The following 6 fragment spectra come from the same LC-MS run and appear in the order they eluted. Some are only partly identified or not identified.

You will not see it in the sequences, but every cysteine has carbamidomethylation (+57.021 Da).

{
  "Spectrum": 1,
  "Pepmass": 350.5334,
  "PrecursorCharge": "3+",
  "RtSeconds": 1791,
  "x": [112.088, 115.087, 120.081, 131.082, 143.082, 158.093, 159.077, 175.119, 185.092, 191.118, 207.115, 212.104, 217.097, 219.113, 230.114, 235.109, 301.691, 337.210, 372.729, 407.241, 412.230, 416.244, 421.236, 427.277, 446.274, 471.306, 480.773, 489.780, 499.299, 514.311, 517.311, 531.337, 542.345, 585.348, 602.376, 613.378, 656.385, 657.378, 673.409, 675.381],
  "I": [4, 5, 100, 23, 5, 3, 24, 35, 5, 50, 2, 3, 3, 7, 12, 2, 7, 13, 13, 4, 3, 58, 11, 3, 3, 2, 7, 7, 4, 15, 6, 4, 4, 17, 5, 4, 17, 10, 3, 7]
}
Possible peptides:
#1 AFSAAASLRR [confident, 99%]
Mods: none
Molecular formula: C45H76N16O13
Calculated mass: 1048.5778 Da
Fragment annotation: 112.088: R-NH3 immonium, 115.087: internal AA-CO, 120.081: F immonium, 131.082: internal SA-CO, 143.082: internal AA, 158.093: y1-NH3, 159.077: internal SA, 175.119: y1, 191.118: a2, 207.115: internal FS-CO, 212.104: internal SAA-H2O, 217.097: internal FS-H2O, 219.113: b2, 230.114: internal SAA, 235.109: internal FS, 301.691: y5++, 337.210: y6++, 372.729: y7++, 407.241: y8-H2O++, 416.244: y8++, 427.277: y3-NH3, 480.773: y9-H2O++, 489.780: y9++, 514.311: y4-NH3, 531.337: y4, 585.348: y5-NH3, 602.376: y5, 656.385: y6-NH3, 673.409: y6

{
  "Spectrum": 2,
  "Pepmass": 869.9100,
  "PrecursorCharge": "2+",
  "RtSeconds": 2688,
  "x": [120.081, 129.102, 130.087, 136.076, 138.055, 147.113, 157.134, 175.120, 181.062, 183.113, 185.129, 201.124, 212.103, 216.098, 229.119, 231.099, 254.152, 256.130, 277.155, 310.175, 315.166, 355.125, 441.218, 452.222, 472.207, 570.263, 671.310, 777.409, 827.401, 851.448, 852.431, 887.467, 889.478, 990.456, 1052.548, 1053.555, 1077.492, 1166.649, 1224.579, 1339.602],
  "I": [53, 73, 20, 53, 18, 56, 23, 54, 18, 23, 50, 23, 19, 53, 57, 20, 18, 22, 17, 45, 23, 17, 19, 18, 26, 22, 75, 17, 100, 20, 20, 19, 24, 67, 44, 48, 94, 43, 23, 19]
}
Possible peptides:
#1 LASQN(deam)FSYGVTEMYK [leaning, 75%]
#2 LASQNFSYGVTEMYK with an M+1 precursor [doubtful, 10%]
#3 LASQ(deam)NFSYGVTEMYK [doubtful, 5%]
Fragment annotation, assuming the first: 120.081: F immonium, 129.102: y1-H2O, 130.087: y1-NH3, 136.076: Y immonium, 147.113: y1, 157.134: a2, 183.113: internal VT-H2O, 185.129: b2, 201.124: internal VT, 216.098: internal SQ, 231.099: internal TE, 254.152: b3-H2O, 310.175: y2, 441.218: y3, 570.263: y4, 671.310: y5, 827.401: y7, 990.456: y8, 1077.492: y9, 1224.579: y10, 1339.602: y11

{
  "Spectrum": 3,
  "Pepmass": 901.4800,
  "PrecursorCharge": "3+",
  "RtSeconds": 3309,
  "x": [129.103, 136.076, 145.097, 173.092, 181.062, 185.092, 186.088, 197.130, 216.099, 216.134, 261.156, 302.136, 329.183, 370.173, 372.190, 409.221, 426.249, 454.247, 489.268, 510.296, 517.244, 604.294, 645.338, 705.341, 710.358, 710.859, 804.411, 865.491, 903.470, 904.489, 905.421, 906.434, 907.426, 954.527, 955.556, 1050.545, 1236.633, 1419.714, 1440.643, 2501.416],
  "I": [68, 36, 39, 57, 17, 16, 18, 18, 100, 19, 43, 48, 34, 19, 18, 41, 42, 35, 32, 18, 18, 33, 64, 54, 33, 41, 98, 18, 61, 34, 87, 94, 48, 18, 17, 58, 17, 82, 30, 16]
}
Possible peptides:
#1 SQLSKPWGITALPSGQFVVTDVEGGK with an M+1 precursor [fairly confident, 90%]
Mods: none
Molecular formula: C122H193N31O38
Calculated mass: 2700.4123 Da
Fragment annotation: 129.103: y1-H2O, 216.099: b2, 261.156: y3, 329.183: b3, 370.173: internal PSGQ, 372.190: y4-H2O, 454.247: internal PWGI, 489.268: y5, 517.244: internal PSGQF, 604.294: y6, 705.341: y7, 710.358: y14++, 710.859: y14++ isotope, 804.411: y8, 903.470: y9, 1050.545: y10, 1419.714: y14

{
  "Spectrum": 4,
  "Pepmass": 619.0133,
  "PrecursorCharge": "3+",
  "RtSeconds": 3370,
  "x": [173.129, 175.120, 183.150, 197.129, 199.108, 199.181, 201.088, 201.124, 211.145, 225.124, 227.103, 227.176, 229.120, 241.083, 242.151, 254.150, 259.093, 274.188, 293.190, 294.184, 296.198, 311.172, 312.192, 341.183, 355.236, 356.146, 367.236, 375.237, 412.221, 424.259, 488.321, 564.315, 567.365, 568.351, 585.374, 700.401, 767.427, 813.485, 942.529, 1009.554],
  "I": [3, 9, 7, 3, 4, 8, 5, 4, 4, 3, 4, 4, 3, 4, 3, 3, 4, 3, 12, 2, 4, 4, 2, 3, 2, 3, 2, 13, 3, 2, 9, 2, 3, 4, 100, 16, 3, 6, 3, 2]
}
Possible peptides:
#1 ILQSLSAAQ(deam)ELDPLTVR [leaning, 70%]
#2 ILQSLSAAQELDPLTVR with an M+1 precursor [doubtful, 30%]
Fragment annotation, assuming the first: 173.129: internal SL-CO, 175.120: y1, 183.150: internal PL-CO, 199.181: a2, 201.088: internal AQ(deam), 201.124: internal SL, 211.145: internal PL, 227.176: b2, 229.120: internal LD, 241.083: internal Q(deam)E-H2O, 242.151: internal LQ, 259.093: internal Q(deam)E, 274.188: y2, 293.190: y5++, 294.184: internal PLT-H2O, 312.192: internal PLT, 355.236: b3, 375.237: y3, 424.259: b4-H2O, 488.321: y4, 567.365: y5-H2O, 568.351: y5-NH3, 585.374: y5, 700.401: y6, 767.427: b8-NH3, 813.485: y7, 942.529: y8

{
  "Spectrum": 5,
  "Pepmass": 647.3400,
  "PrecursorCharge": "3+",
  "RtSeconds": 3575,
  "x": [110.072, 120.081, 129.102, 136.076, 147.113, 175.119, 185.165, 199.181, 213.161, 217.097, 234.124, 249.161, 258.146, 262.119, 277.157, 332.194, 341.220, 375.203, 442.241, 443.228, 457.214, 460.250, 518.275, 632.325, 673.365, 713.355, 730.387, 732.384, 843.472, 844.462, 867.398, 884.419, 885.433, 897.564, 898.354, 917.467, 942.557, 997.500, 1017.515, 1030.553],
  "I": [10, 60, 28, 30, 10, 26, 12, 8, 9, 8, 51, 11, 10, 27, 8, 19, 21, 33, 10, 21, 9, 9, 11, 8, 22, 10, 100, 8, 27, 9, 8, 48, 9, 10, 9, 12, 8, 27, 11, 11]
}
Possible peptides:
#1 LPDMLNAEIVLGNVQNAK with an M+1 precursor [leaning, 65%]
#2 LPDMLN(deam)AEIVLGNVQNAK [doubtful, 20%]
Fragment annotation, assuming the first: 129.102: y1-H2O, 147.113: y1, 332.194: y3, 442.241: y4-H2O, 443.228: y4-NH3, 457.214: b4, 460.250: y4, 673.365: y6, 713.355: y7-NH3, 730.387: y7, 843.472: y8, 867.398: b8-NH3, 884.419: b8, 997.500: b9

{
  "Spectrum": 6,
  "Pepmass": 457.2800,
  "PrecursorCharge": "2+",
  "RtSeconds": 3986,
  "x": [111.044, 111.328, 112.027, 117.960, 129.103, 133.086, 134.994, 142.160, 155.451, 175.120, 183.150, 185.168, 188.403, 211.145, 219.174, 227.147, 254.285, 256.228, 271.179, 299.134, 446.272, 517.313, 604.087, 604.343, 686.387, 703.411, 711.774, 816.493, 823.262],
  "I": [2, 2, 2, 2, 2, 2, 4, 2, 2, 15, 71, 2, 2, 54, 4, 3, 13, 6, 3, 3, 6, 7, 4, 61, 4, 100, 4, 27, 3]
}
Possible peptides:
#1 PLVSASALR [confident, 99%]
Mods: none
Molecular formula: C40H72N12O12
Calculated mass: 912.5393 Da
Fragment annotation: 175.120: y1, 183.150: a2, 211.145: b2, 271.179: y2-NH3, 446.272: y4, 517.313: y5, 604.343: y6, 686.387: y7-NH3, 703.411: y7, 816.493: y8

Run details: The analysed material came from Homo sapiens. Digested with trypsin. Fragmented by HCD.